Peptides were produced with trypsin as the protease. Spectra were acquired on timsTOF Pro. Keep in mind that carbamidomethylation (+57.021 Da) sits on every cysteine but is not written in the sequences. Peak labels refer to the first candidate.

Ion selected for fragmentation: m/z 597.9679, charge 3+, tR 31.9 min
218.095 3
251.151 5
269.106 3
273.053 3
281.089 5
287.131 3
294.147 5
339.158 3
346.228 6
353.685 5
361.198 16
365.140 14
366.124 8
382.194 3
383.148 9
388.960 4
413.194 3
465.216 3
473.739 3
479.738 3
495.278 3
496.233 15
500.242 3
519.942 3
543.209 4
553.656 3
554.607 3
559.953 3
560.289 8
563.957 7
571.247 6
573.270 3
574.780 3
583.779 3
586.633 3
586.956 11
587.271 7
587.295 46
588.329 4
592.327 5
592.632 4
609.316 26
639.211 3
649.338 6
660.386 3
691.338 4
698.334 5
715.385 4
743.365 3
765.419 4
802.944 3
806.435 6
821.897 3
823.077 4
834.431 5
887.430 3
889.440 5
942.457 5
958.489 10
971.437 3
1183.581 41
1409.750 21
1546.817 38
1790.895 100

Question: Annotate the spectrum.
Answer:
- 361.198: y(2)
- 587.295: y(4)
- 294.147: y(4)(2+)
- 715.385: y(5)
- 887.430: y(7)
- 958.489: y(8)
- 479.738: y(8)(2+)
- 1183.581: y(10)
- 1409.750: y(12)
- 1546.817: y(13)
- 559.953: y(14)(3+)
- 383.148: b(3)
- 496.233: b(4)
- 609.316: b(5)
- 353.685: b(6)(2+)
- 834.431: b(7)
- 583.779: y(10)-17(2+)
- 365.140: b(3)-18
- 366.124: b(3)-17
- 218.095: a(2)
- 806.435: a(7)
- 251.151: int HL
- 269.106: int MH

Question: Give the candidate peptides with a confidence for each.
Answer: NMHLLPQAGDKPEWR
Probability correct: 0.99